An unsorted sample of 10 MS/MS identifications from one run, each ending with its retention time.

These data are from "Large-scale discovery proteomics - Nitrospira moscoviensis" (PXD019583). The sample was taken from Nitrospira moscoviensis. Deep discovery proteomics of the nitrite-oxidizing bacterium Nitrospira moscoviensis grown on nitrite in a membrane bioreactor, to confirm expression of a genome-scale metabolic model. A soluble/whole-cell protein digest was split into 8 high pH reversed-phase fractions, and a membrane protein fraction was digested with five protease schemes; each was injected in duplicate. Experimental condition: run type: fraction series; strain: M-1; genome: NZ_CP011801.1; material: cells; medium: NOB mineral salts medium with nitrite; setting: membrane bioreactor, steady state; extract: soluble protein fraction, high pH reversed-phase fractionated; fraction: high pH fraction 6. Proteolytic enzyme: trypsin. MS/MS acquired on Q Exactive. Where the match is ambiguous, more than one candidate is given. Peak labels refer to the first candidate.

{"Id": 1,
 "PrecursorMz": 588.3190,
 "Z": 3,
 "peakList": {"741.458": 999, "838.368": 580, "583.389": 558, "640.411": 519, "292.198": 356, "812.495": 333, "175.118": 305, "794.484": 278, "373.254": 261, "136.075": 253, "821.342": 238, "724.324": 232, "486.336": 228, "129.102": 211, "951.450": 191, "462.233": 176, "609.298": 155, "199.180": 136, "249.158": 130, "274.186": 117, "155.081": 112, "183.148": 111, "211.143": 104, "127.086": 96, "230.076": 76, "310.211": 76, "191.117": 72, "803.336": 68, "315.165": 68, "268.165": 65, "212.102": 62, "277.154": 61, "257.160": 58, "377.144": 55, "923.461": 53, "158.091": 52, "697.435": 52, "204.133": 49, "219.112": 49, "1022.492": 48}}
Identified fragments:
mz,ion
175.118,y1+ +R
274.186,y2+ +V
373.254,y3+ +V
486.336,y4+ +L
583.389,y5+ +P
292.198,y5++
640.411,y6+ +G
741.458,y7+ +T
812.495,y8+ +A
315.165,b3+ +KGE
462.233,b4+ +F
609.298,b5+ +F
724.324,b6+ +D
838.368,b7+ +N
951.450,b8+ +L
1022.492,b9+ +A
158.091,y1-NH3+
257.160,y2-NH3+
794.484,y8-H2O+
821.342,b7-NH3+
923.461,a8+
127.086,int(GP-CO)
155.081,int(GP)
183.148,int(PL-CO)
211.143,int(PL)
230.076,int(DN)
268.165,int(GPL)
310.211,int(PLV)
377.144,int(FDN)
Peptide candidates: {"KGEFFDNLATGPLVVR": "99%"}
Elution time: 75.7 minutes

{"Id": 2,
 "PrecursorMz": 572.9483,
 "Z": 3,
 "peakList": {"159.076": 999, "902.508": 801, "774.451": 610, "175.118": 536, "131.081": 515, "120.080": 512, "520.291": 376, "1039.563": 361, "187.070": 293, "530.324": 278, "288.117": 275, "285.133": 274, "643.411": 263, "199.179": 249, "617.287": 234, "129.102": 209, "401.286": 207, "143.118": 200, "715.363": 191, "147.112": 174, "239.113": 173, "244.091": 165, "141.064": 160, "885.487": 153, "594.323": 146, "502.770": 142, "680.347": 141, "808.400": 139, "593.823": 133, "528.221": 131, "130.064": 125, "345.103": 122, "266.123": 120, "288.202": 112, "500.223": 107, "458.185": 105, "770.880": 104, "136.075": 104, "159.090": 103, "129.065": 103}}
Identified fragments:
mz,ion
175.118,y1+ +R
288.202,y2+ +L
401.286,y3+ +L
530.324,y4+ +E
643.411,y5+ +L
774.451,y6+ +M
902.508,y7+ +Q
1039.563,y8+ +H
520.291,y8++
593.823,y9++ +F
715.363,y12++ +AGD
808.400,y14++ +GE
159.076,b2+ +TG
288.117,b3+ +E
885.487,y7-NH3+
770.880,y13-H2O++
141.064,b2-H2O+
131.081,a2+
129.065,int(AG)
187.070,int(GE)
244.091,int(AGD)
266.123,int(HQ)
285.133,int(FH)
528.221,int(DFHQ)
120.080,Imm-F
594.323,y9++ M+1
Peptide candidates: {"TGEAGDFHQMLELLR": "99%"}
Elution time: 85.4 minutes

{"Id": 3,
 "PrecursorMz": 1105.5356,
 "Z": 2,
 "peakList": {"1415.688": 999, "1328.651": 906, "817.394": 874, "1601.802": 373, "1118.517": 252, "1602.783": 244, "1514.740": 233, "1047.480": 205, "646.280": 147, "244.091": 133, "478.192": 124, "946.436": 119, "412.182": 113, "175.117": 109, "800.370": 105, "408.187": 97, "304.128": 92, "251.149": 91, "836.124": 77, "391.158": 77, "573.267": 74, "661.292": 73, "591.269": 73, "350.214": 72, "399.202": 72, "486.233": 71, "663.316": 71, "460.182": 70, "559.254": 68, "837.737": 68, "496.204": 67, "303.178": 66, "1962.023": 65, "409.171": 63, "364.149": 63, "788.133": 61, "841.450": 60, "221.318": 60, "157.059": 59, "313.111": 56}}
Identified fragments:
mz,ion
175.117,y1+ +R
303.178,y2+ +Q
663.316,y6+
817.394,y8+ +PG
946.436,y9+ +E
1047.480,y10+ +T
1118.517,y11+ +A
1328.651,y13+ +PI
1415.688,y14+ +S
1514.740,y15+ +V
1601.802,y16+ +S
409.171,b4+
496.204,b5+ +S
800.370,y8-NH3+
157.059,b2-H2O+
244.091,b3-H2O+
391.158,b4-H2O+
478.192,b5-H2O+
591.269,b6-H2O+
Peptide candidates: {"SSSFSLSVSPIATEPGTGAMQR": "99%"}
Elution time: 73.1 minutes

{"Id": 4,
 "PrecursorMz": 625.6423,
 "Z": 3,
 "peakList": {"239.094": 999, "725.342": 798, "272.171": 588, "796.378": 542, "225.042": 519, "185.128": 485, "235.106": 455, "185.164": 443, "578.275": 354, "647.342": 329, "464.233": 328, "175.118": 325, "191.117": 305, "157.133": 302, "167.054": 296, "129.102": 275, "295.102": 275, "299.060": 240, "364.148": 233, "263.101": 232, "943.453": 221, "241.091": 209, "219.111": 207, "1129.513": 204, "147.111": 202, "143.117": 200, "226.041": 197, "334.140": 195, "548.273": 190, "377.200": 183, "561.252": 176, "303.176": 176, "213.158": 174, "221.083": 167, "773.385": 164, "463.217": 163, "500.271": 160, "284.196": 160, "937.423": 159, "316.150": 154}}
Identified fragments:
mz,ion
147.111,y1+ +K
377.200,y3+ +TE
464.233,y4+ +S
578.275,y5+ +N
725.342,y6+ +F
796.378,y7+ +A
943.453,y8+ +F
1129.513,y10+ +AD
185.128,b2+ +LA
284.196,b3+ +V
500.271,b5+ +TD
647.342,b6+ +F
129.102,y1-H2O+
561.252,y5-NH3+
463.217,y8-H2O++
157.133,a2+
316.150,int(VTD)
334.140,int(ADF)
364.148,int(TDF)
Peptide candidates: {"LAVTDFVADFAFNSTEK": "99%"}
Elution time: 102.4 minutes

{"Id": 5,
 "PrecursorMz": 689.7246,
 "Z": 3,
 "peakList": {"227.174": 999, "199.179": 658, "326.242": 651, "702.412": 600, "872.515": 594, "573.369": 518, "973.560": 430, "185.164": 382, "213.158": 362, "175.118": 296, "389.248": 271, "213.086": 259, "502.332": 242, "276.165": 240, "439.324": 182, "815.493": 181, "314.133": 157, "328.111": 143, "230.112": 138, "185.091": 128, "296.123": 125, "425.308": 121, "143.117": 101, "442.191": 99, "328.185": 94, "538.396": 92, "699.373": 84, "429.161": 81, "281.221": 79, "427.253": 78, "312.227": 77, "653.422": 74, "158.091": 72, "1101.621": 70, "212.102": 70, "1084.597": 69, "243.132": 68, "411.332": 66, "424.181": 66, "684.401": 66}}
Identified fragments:
mz,ion
175.118,y1+ +R
276.165,y2+ +T
389.248,y3+ +L
502.332,y4+ +L
573.369,y5+ +A
702.412,y6+ +E
815.493,y7+ +L
872.515,y8+ +G
973.560,y9+ +T
1101.621,y10+ +Q
227.174,b2+ +LL
326.242,b3+ +V
439.324,b4+ +L
538.396,b5+ +V
653.422,b6+ +D
158.091,y1-NH3+
684.401,y6-H2O+
1084.597,y10-NH3+
199.179,a2+
411.332,a4+
185.091,int(DP-CO)
185.164,int(LV-CO)
212.102,int(TQ-H2O)
213.086,int(DP)
213.158,int(LV)
230.112,int(TQ)
243.132,int(LE)
296.123,int(PDT-H2O)
312.227,int(VLV)
314.133,int(PDT)
328.111,int(DPD)
328.185,int(LVD)
425.308,int(LVLV)
427.253,int(VLVD)
429.161,int(DPDT)
442.191,int(PDTQ)
Peptide candidates: {"LLVLVDPDTQTGLEALLTR": "99%"}
Elution time: 102.5 minutes

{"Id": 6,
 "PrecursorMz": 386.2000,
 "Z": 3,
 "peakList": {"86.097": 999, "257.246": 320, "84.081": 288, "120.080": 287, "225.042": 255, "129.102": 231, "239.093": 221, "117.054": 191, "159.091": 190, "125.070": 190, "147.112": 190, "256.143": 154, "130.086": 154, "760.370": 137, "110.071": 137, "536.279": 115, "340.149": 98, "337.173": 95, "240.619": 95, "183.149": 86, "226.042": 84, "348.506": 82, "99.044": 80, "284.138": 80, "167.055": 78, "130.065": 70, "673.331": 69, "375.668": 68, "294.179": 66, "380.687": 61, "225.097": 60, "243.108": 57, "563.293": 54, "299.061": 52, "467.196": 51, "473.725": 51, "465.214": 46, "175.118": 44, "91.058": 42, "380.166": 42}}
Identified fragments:
mz,ion
147.112,y1+ +K
294.179,y2+ +F
536.279,y5+ +GNA
673.331,y6+ +H
337.173,y6++
760.370,y7+ +S
380.687,y7++
473.725,y8++ +W
348.506,y9+++ +P
129.102,y1-H2O+
130.086,y1-NH3+
465.214,y8-NH3++
183.149,a2+
225.097,int(SH)
243.108,int(GNA)
256.143,int(PW-CO)
284.138,int(PW)
380.166,int(HGNA)
84.081,Imm-K-NH3
86.097,Imm-L/I
110.071,Imm-H
120.080,Imm-F
159.091,Imm-W
Peptide candidates: {"LPWSHGNAFK": "99%"}
Elution time: 37.5 minutes

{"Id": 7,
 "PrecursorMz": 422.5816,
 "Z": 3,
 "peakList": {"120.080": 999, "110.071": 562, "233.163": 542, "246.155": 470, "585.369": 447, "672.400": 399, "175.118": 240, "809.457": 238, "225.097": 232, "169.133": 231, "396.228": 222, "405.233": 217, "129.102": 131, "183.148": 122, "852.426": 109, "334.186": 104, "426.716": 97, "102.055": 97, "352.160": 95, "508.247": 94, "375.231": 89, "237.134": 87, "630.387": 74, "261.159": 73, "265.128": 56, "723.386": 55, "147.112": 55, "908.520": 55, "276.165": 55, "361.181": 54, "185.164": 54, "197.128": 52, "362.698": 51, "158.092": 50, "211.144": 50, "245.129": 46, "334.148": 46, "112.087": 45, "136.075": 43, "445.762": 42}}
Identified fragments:
mz,ion
175.118,y1+ +R
276.165,y2+ +T
375.231,y3+ +V
585.369,y5+ +PI
672.400,y6+ +S
809.457,y7+ +H
405.233,y7++
908.520,y8+ +V
261.159,b2+ +IF
158.092,y1-NH3+
396.228,y7-H2O++
445.762,y8-H2O++
233.163,a2+
169.133,int(PV-CO)
183.148,int(PI-CO)
197.128,int(PV)
211.144,int(PI)
225.097,int(HS)
237.134,int(VH)
245.129,int(FP)
334.186,int(PVH)
110.071,Imm-H
112.087,Imm-R-NH3
120.080,Imm-F
Peptide candidates: {"IFPVHSPIVTR": "99%"}
Probably mixed in: IRHTASGELPLFDAR/4 at m/z 421.48, with y2+ 246.155, y3+ 361.181, y4+ 508.247, b7+ 723.386, b8+ 852.426
Elution time: 43.8 minutes

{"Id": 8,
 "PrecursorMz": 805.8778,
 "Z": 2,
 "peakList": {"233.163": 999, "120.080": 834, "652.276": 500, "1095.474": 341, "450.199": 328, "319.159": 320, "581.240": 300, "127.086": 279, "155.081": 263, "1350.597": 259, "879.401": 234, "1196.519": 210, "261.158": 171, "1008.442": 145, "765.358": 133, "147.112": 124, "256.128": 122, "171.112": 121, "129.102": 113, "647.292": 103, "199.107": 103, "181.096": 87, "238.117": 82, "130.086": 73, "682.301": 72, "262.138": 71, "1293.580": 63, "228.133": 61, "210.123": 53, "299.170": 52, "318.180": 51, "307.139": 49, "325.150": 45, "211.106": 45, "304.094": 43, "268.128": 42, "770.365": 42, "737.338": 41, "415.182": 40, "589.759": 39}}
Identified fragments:
mz,ion
147.112,y1+ +K
262.138,y2+ +D
319.159,y3+ +G
450.199,y4+ +M
581.240,y5+ +M
652.276,y6+ +A
765.358,y7+ +I
879.401,y8+ +N
1008.442,y9+ +E
1095.474,y10+ +S
1196.519,y11+ +T
1293.580,y12+ +P
647.292,y12++
1350.597,y13+ +G
261.158,b2+ +FI
318.180,b3+ +G
129.102,y1-H2O+
130.086,y1-NH3+
589.759,y11-H2O++
233.163,a2+
127.086,int(GP-CO)
155.081,int(GP)
171.112,int(IG)
181.096,int(PT-H2O)
199.107,int(PT)
228.133,int(NI)
238.117,int(GPT-H2O)
256.128,int(GPT)
299.170,int(NIA)
304.094,int(MGD)
415.182,int(PTSE)
120.080,Imm-F
Peptide candidates: {"FIGPTSENIAMMGDK": "99%"}
Elution time: 64.4 minutes

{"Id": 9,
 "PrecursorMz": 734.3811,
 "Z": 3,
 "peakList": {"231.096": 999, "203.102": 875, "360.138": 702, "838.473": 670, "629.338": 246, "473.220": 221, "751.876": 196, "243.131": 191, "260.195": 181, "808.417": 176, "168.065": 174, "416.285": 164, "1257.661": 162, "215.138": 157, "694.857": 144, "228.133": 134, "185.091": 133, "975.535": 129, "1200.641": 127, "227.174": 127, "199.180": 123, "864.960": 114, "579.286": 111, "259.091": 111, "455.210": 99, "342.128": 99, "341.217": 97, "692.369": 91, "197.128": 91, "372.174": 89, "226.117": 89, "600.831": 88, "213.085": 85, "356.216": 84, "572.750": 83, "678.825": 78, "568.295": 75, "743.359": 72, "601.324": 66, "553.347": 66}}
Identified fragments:
mz,ion
260.195,y2+ +LK
416.285,y4+ +GV
553.347,y5+ +H
838.473,y8+ +PST
975.535,y9+ +H
1200.641,y11+ +PQ
1257.661,y12+ +G
629.338,y12++
694.857,y13++ +M
751.876,y14++ +N
808.417,y15++ +L
864.960,y16++ +L
231.096,b2+ +TE
360.138,b3+ +E
473.220,b4+ +L
743.359,y14-NH3++
213.085,b2-H2O+
342.128,b3-H2O+
455.210,b4-H2O+
568.295,b5-H2O+
203.102,a2+
185.091,int(PS)
199.180,int(LL-CO)
215.138,int(EL-CO)
226.117,int(PQ)
227.174,int(LL)
228.133,int(LN)
243.131,int(EL)
259.091,int(EE)
341.217,int(LLN)
356.216,int(ELL)
372.174,int(EEL)
579.286,int(PSTHGV)
Peptide candidates: {"TEELLLNMGPQHPSTHGVLK": "99%"}
Elution time: 54.6 minutes

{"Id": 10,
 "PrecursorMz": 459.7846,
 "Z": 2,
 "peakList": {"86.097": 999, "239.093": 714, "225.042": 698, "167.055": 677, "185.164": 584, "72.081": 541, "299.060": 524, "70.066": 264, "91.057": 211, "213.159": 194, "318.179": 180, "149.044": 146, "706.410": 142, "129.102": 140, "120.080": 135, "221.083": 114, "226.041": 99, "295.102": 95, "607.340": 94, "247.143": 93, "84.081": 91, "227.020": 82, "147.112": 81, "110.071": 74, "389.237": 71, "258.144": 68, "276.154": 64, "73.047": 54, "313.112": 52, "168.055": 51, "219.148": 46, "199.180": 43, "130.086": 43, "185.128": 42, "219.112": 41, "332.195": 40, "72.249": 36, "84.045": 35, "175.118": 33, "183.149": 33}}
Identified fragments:
mz,ion
147.112,y1+ +K
276.154,y2+ +E
389.237,y3+ +L
607.340,y5+ +FA
706.410,y6+ +V
213.159,b2+ +VI
129.102,y1-H2O+
130.086,y1-NH3+
258.144,y2-H2O+
185.164,a2+
318.179,int(VFA)
332.195,int(FAL)
72.081,Imm-V
84.045,Imm-E-H2O
84.081,Imm-K-NH3
86.097,Imm-L/I
120.080,Imm-F
Peptide candidates: {"VIVFALEK": "99%"}
Elution time: 55.0 minutes